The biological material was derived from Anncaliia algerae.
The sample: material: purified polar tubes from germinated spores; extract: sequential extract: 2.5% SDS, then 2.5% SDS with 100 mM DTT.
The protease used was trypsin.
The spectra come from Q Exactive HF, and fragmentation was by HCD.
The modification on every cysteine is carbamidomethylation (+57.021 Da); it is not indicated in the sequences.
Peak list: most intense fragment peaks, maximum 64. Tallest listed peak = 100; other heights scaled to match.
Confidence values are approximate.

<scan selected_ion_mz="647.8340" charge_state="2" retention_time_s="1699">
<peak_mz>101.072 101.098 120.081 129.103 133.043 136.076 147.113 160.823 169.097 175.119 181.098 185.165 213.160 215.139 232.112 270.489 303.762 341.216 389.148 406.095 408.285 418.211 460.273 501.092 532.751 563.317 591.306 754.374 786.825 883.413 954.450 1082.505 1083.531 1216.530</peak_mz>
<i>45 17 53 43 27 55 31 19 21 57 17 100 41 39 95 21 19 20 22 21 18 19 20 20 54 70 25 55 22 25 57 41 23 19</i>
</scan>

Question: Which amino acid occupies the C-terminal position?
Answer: Arginine [R].

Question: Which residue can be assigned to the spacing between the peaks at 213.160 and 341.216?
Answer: A difference of 128.056 is observed; it matches glutamine (Q), residue mass 128.059.

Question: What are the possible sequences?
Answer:
* VIQAEYMVWR [secure, 99%]

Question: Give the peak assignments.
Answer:
y1 175.119
y3 460.273
y4 591.306
y5 754.374
y6 883.413
y7 954.450
y8 1082.505
b2 213.160
b3 341.216
y8-H2O^2+ 532.751
a2 185.165
imm Q 101.072
imm Y 136.076

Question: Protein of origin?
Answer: Histone-binding protein RBBP4-like N-terminal domain-containing protein (H312_00673, A0A059F478), residues 7 to 16.